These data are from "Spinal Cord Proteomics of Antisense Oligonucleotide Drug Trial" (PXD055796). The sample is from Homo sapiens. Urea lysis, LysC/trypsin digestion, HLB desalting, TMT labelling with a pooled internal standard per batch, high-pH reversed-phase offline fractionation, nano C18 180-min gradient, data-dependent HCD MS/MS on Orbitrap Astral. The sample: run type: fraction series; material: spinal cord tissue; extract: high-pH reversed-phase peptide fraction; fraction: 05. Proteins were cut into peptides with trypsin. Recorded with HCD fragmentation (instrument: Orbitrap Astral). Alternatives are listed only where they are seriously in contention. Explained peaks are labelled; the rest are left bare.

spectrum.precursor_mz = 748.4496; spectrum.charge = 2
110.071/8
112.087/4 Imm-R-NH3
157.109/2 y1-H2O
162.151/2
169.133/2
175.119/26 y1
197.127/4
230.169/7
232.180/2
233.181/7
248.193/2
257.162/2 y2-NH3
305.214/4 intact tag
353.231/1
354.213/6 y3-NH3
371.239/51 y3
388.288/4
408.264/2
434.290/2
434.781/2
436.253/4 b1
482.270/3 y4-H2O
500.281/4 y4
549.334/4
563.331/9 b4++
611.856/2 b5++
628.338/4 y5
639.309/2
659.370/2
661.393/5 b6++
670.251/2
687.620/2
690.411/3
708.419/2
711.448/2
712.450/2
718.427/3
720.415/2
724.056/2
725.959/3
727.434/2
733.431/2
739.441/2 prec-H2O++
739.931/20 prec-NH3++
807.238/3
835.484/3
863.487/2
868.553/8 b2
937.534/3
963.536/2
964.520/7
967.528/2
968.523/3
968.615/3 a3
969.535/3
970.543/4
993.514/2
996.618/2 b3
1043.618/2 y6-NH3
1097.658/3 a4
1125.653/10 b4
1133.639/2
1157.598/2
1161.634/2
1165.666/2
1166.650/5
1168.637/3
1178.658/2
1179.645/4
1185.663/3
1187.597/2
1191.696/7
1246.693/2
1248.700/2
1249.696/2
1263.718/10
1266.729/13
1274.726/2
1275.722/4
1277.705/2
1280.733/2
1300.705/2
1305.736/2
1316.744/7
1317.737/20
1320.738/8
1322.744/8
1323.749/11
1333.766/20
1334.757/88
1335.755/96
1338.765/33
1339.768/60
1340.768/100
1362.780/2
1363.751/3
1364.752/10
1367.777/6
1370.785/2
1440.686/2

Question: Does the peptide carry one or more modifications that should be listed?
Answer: Yes, list a TMTpro tag on the N-terminus and a TMTpro tag on K2.

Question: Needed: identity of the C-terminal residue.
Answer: Arginine, R.

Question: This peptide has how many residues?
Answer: 7 residues.

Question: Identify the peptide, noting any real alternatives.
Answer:
1) [TMTpro]-MK[TMTpro]QEPVR [99%]

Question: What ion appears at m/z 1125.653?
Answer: You are looking at b4 at m/z 1125.653, which corresponds to the first 4 residues (MKQE), charge 1+.

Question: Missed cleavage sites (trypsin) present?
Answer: Missed cleavage count: 1; located after K2.

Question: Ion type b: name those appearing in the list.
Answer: b1, b2, b3, b4, b5 and b6.

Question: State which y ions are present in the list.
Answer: y1, y3, y4 and y5.